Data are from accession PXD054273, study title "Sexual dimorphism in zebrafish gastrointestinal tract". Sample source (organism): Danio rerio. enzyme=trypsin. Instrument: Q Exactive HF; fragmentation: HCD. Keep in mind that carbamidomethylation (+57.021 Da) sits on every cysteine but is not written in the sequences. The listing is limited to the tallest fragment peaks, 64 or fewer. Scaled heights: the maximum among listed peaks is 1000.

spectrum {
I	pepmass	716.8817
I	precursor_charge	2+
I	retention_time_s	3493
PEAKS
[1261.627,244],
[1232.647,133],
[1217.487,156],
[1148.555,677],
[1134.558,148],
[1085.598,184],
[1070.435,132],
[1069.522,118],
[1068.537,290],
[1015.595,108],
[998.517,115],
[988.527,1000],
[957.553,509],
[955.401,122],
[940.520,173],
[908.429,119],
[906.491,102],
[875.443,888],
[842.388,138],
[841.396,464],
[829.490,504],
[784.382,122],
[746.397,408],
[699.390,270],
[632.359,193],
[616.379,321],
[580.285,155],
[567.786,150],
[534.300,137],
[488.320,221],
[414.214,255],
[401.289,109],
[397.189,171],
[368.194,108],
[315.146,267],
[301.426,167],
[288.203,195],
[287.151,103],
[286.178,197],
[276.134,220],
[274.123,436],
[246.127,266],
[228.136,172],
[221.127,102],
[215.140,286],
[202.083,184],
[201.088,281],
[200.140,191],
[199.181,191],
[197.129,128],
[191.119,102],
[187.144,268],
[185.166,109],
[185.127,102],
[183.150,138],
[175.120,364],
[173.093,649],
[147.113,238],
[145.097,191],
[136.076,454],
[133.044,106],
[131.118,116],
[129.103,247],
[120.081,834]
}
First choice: AEFQQNVQSILR
Estimated probability: 99%
PTMs: none
Elemental formula: C62H101N19O20
Calculated mass: 1431.7470 Da
Error: +1.3 ppm
Explained intensity: 26%
Organism: Danio rerio
Peak assignments: imm F 120.081 | a2 173.093 | y1 175.120 | b2 201.088 | y2 288.203 | y3 401.289 | y4 488.320 | y9-H2O²⁺ 534.300 | y5 616.379 | y7 829.490 | y8-NH3 940.520 | y8 957.553